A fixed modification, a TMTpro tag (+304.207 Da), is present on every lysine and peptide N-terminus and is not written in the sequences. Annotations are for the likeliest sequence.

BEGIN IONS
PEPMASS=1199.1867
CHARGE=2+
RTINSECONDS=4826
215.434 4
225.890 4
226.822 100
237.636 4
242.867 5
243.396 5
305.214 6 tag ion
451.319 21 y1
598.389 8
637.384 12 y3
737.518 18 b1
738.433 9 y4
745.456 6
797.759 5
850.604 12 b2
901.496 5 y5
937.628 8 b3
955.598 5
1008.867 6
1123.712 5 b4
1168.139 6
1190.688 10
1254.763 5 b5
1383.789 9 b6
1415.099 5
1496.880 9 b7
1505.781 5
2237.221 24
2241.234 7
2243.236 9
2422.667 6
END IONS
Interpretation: KISWMEIYTGEK (99%)
Mods: only the fixed ones; Elemental formula: C92[13C]21H180N18[15N]6O29S; Explained intensity: 35%; Bond coverage: 10 of 11; Precursor neutral mass: 2396.359 Da

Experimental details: For digestion, trypsin was used. Spectra from Orbitrap Fusion Lumos.